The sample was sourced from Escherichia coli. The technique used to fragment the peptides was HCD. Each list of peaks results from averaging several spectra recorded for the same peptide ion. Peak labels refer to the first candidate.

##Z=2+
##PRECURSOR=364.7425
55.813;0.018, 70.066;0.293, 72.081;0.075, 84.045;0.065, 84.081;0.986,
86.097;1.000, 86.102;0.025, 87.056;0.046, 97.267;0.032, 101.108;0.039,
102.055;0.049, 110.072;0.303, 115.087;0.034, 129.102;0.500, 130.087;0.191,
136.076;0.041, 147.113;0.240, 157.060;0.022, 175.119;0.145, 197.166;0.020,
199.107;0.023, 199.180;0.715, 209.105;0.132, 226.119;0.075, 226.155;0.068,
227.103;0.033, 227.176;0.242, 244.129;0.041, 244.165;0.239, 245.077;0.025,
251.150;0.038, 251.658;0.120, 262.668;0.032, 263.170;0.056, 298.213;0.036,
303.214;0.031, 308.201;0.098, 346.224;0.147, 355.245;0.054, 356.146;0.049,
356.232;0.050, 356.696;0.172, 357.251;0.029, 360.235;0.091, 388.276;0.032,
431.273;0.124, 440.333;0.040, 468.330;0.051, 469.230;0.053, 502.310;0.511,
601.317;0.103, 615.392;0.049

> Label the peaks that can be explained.
84.081 is imm. K-NH3, 86.097 is imm. L/I, 101.108 is imm. K, 129.102 is y1-H2O, 130.087 is y1-NH3, 147.113 is y1, 199.180 is a2, 227.176 is b2, 251.658 is y5++, 298.213 is b3, 303.214 is y2, 308.201 is y6++, 356.232 is precursor-NH3++, 360.235 is y3, 431.273 is y4, 502.310 is y5, 615.392 is y6

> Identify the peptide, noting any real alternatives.
LLAAGRK - almost certain

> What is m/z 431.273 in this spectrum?
m/z 431.273 represents y4, namely the last 4 residues (AGRK), charge 1+.